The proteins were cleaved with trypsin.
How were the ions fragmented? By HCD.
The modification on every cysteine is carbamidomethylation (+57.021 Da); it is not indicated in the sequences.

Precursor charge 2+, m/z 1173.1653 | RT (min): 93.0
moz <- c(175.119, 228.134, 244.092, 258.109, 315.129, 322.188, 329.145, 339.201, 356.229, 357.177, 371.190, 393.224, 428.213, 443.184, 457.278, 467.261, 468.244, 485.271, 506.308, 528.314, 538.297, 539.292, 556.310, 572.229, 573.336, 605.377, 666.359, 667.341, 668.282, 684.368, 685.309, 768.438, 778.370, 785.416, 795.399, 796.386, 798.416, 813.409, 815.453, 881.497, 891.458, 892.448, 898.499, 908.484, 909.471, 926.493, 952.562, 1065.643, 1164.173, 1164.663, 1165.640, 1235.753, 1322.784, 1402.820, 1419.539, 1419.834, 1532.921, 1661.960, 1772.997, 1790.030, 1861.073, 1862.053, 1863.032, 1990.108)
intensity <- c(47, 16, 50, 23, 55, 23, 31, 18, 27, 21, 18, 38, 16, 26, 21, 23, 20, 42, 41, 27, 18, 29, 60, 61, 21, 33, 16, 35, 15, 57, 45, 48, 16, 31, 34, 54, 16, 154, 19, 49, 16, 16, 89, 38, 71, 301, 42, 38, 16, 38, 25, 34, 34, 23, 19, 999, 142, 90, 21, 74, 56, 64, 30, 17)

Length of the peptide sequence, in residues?
Number of residues: 21.

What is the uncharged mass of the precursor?
From (m/z − 1.00728) × 2 we get 2344.316 Da.

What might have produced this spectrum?
1. KLNEAQEIPSGLLALYVLAFR (99%)

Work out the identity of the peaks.
y13 (1419.83), b8 (926.49), b7 (813.41), y14 (1532.92), y15 (1661.96), a8 (898.50), y16 (1790.03), b8-NH3 (909.47), b5 (556.31), b6 (684.37), y17 (1861.07), NEA internal (315.13), b7-NH3 (796.39), NE internal (244.09), y6 (768.44), y1 (175.12), y8 (952.56), b4 (485.27), y4 (506.31), y3 (393.22), y9 (1065.64), b8-H2O (908.48), precursor-NH3++ (1164.66), b6-NH3 (667.34), y12 (1322.78), y11 (1235.75), b7-H2O (795.40), y5 (605.38), EAQ internal (329.15), a7 (785.42), a5 (528.31), b3 (356.23), b4-H2O (467.26), y2 (322.19), QE internal (258.11), y13-NH3 (1402.82), y16-NH3 (1773.00), LNE internal (357.18), a4 (457.28), b4-NH3 (468.24), b3-NH3 (339.20), QEI internal (371.19), b5-H2O (538.30), y18 (1990.11), b6-H2O (666.36), LNEA internal (428.21), LN internal (228.13)